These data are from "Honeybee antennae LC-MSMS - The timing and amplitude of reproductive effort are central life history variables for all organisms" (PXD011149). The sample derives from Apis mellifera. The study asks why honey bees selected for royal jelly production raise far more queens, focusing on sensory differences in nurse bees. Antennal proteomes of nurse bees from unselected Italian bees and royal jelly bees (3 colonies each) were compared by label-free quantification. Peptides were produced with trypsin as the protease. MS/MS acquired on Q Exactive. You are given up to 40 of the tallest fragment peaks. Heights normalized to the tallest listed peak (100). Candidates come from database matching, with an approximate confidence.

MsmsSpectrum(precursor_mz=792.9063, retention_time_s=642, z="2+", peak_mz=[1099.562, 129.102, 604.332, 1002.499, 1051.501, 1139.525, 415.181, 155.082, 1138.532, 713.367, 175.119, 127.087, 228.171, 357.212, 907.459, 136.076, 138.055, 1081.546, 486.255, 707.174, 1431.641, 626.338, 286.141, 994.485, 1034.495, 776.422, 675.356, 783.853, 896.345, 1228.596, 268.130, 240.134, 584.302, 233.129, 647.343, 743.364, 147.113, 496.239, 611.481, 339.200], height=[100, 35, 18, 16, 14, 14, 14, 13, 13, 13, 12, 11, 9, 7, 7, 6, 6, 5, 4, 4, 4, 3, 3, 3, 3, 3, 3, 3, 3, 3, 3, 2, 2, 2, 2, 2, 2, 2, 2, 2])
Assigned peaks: 129.102 (y(1)-H2O); 147.113 (y(1)); 228.171 (b(2)); 339.200 (b(3)-H2O); 357.212 (b(3)); 486.255 (b(4)); 496.239 (int. PPETA); 604.332 (y(6)); 675.356 (y(7)); 743.364 (y(14) 2+); 776.422 (y(8)); 1002.499 (y(10)); 1081.546 (y(11)-H2O); 1099.562 (y(11)); 1228.596 (y(12))
Matches:
* VKEEPPETAPVSSSK [0.99]
Elemental formula: C68H113N17O26; Share of listed intensity explained: 57%; Bond coverage: 9 of 14; Protein: Cleavage and polyadenylation specificity factor subunit 6 (LOC551973, A0A7M7IIC5); Location: 733-747; Measured neutral mass: 1583.798 Da; Stretches of unproven order: P6-E7, P10-S14
Probable co-eluting peptide: GPYESGSGHSSGLGHR (2+, m/z 792.86): 155.082 (b(2)); 175.119 (y(1)); 626.338 (y(6)); 713.367 (y(7)); 994.485 (y(10)); 1051.501 (y(11)); 1138.532 (y(12))